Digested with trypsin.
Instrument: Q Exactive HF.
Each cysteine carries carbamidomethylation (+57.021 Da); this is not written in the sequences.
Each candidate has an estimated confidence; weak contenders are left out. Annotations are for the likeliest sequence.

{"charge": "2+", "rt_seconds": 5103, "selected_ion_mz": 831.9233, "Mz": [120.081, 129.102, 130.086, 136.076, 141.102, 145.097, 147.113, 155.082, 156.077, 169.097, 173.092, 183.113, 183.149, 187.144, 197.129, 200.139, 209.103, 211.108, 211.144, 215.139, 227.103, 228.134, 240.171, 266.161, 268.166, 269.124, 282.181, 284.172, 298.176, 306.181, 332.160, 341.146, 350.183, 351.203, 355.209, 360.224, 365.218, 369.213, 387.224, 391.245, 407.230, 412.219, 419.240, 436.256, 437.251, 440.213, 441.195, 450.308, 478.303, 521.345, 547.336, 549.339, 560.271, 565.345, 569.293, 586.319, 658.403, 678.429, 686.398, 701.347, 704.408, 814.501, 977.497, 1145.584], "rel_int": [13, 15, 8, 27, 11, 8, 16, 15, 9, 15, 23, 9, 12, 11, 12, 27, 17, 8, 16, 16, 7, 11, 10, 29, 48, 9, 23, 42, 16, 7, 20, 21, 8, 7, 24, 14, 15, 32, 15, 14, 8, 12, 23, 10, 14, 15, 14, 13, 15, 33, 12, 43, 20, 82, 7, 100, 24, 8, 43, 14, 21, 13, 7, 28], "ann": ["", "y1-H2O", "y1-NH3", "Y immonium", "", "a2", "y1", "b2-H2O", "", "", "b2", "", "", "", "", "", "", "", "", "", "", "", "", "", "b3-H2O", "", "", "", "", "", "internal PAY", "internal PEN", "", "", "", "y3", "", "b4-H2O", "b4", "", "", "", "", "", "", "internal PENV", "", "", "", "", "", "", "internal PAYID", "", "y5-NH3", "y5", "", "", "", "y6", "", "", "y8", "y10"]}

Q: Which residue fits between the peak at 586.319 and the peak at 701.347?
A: Difference 115.028, in line with aspartate (D) (residue mass 115.027).

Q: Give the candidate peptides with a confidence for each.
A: ATLTMPAYIDPENVK, very high

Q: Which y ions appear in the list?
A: y1, y3, y5, y6, y8 and y10.

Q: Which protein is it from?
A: Clumping factor A (CNH36_04385, A0AAU8WN14), residues 331 to 345; number of other genes with the same peptide: 3.

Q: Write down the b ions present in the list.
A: b2 and b4.